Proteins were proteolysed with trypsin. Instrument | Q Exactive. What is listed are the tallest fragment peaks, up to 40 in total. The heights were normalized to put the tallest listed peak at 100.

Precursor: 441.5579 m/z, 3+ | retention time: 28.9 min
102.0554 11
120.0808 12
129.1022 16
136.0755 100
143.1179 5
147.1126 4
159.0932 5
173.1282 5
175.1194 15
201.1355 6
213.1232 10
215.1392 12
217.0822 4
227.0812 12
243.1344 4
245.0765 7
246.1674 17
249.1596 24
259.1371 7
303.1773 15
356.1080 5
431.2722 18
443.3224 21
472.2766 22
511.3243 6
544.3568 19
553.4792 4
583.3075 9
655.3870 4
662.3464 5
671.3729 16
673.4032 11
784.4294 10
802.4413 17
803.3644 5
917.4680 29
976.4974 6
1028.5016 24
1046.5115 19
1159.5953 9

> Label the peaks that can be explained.
175.1194 [y1 +R], 303.1773 [y2 +Q], 431.2722 [y3 +K], 544.3568 [y4 +L], 673.4032 [y5 +E], 802.4413 [y6 +E], 917.4680 [y7 +D], 1046.5115 [y8 +E], 1159.5953 [y9 +L], 655.3870 [y5-H2O], 784.4294 [y6-H2O], 1028.5016 [y8-H2O], 249.1596 [a2], 215.1392 [LE-CO internal], 217.0822 [ED-CO internal], 243.1344 [LE internal], 245.0765 [ED internal], 102.0554 [immonium E], 136.0755 [immonium Y]

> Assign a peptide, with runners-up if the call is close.
YLEDEELKQR (confidence 99%)

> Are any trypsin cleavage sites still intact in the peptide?
1, C-terminal to K8.

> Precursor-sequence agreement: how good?
+0.4 ppm, based on a calculated m/z of 441.5577.

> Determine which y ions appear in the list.
y1, y2, y3, y4, y5, y6, y7, y8 and y9.